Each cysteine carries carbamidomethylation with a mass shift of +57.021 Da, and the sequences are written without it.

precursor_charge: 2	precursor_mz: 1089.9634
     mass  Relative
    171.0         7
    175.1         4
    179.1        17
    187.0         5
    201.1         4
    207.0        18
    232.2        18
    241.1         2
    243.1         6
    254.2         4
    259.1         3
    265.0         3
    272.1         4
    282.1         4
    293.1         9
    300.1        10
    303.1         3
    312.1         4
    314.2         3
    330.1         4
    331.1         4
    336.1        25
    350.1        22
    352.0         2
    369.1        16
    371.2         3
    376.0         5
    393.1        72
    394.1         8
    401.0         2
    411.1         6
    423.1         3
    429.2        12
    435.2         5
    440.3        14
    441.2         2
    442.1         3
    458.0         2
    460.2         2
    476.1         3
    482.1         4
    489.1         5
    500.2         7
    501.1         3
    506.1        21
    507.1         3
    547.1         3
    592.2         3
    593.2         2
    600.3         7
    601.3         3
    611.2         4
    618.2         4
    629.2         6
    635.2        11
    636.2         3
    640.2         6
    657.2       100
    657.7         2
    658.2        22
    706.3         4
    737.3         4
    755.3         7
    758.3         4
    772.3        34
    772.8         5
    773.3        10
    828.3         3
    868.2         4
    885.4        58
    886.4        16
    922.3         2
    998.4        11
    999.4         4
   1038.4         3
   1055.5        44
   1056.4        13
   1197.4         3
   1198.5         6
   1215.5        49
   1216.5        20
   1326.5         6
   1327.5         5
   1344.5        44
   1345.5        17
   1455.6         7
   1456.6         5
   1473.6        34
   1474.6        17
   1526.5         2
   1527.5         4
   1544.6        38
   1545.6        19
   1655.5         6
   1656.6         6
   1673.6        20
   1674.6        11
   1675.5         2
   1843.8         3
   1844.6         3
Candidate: (+43.01)-YEGLEAEECGILDGCAHGR, 90%
Mods: carbamylation on the N-terminus
Precursor error: +0.7 ppm
Bond coverage: 18 of 18
Fragment matches: 175.1 -> y1, 232.2 -> y2, 369.1 -> y3, 440.3 -> y4, 600.3 -> y5, 657.2 -> y6, 772.3 -> y7, 885.4 -> y8, 998.4 -> y9, 1055.5 -> y10, 1215.5 -> y11, 1344.5 -> y12, 1473.6 -> y13, 737.3 -> y13²⁺, 1544.6 -> y14, 772.8 -> y14²⁺, 1673.6 -> y15, 1843.8 -> y17, 207.0 -> b1, 336.1 -> b2, 393.1 -> b3, 506.1 -> b4, 635.2 -> b5, 706.3 -> b6, 352.0 -> y3-NH3, 423.1 -> y4-NH3, 640.2 -> y6-NH3, 755.3 -> y7-NH3, 868.2 -> y8-NH3, 1038.4 -> y10-NH3, 1197.4 -> y11-H2O, 1198.5 -> y11-NH3, 1326.5 -> y12-H2O, 1455.6 -> y13-H2O, 1527.5 -> y14-NH3, 179.1 -> a1, 394.1 -> b3 isotope, 441.2 -> y4 isotope, 507.1 -> b4 isotope, 601.3 -> y5 isotope, 636.2 -> b5 isotope, 886.4 -> y8 isotope, 999.4 -> y9 isotope, 1056.4 -> y10 isotope, 1216.5 -> y11 isotope, 1345.5 -> y12 isotope, 1474.6 -> y13 isotope, 1545.6 -> y14 isotope, 1674.6 -> y15 isotope, 1844.6 -> y17 isotope

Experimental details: The peptides come from proteins digested with trypsin. The data were collected using HCD fragmentation. The fragment scans are low resolution (about ±0.5 m/z).